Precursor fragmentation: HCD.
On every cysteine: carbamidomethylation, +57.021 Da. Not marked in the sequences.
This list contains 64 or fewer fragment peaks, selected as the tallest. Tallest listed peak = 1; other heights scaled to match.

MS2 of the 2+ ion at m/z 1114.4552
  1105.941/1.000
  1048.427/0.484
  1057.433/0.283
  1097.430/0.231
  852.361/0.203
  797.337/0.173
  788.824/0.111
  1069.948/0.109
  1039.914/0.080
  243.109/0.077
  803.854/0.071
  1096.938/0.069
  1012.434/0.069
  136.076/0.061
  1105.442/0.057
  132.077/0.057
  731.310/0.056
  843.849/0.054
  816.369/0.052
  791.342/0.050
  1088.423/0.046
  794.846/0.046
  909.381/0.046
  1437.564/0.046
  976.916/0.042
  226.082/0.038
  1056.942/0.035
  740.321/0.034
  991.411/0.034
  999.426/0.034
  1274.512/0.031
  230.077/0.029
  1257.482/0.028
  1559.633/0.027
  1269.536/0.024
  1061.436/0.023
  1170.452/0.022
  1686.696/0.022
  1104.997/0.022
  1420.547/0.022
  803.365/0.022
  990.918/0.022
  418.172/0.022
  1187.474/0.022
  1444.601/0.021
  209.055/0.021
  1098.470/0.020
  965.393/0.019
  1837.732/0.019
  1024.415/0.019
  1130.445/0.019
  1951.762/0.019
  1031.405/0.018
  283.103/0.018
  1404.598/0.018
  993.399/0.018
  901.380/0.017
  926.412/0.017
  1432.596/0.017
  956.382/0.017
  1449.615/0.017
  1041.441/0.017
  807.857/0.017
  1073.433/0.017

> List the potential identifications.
{"NQGGYDRYSGGNYRDNYDN": 0.99}

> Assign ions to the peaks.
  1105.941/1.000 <p-NH3++>
  1048.427/0.484 <b18++>
  1057.433/0.283 <y18++>
  1097.430/0.231 <?>
  852.361/0.203 <b15++>
  797.337/0.173 <y13++>
  788.824/0.111 <y13-NH3++>
  1069.948/0.109 <?>
  1039.914/0.080 <b18-NH3++>
  243.109/0.077 <b2+>
  803.854/0.071 <?>
  1096.938/0.069 <?>
  1012.434/0.069 <?>
  136.076/0.061 <immonium Y>
  1105.442/0.057 <p-H2O++>
  132.077/0.057 <?>
  731.310/0.056 <?>
  843.849/0.054 <b15-NH3++>
  816.369/0.052 <?>
  791.342/0.050 <b7+>
  1088.423/0.046 <?>
  794.846/0.046 <b14++>
  909.381/0.046 <b16++>
  1437.564/0.046 <y12+>
  976.916/0.042 <?>
  226.082/0.038 <b2-NH3+>
  1056.942/0.035 <?>
  740.321/0.034 <?>
  991.411/0.034 <b17++ iso1>
  999.426/0.034 <?>
  1274.512/0.031 <y11+>
  230.077/0.029 <y2-H2O+>
  1257.482/0.028 <y11-NH3+>
  1559.633/0.027 <?>
  1269.536/0.024 <b12+>
  1061.436/0.023 <?>
  1170.452/0.022 <y10-NH3+>
  1686.696/0.022 <b15-NH3+>
  1104.997/0.022 <?>
  1420.547/0.022 <y12-NH3+>
  803.365/0.022 <?>
  990.918/0.022 <b17++>
  418.172/0.022 <?>
  1187.474/0.022 <y10+>
  1444.601/0.021 <?>
  209.055/0.021 <?>
  1098.470/0.020 <b10+>
  965.393/0.019 <?>
  1837.732/0.019 <?>
  1024.415/0.019 <b9-NH3+>
  1130.445/0.019 <y9+>
  1951.762/0.019 <?>
  1031.405/0.018 <?>
  283.103/0.018 <b3-NH3+>
  1404.598/0.018 <a13+>
  993.399/0.018 <y17++>
  901.380/0.017 <?>
  926.412/0.017 <?>
  1432.596/0.017 <b13+>
  956.382/0.017 <y16-NH3++>
  1449.615/0.017 <?>
  1041.441/0.017 <b9+>
  807.857/0.017 <?>
  1073.433/0.017 <y8+>

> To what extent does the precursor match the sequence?
Computed m/z 1114.4548, giving +0.3 ppm error.

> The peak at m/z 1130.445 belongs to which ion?
The peak at m/z 1130.445 is y9+: the last 9 residues (GNYRDNYDN), charge 1+.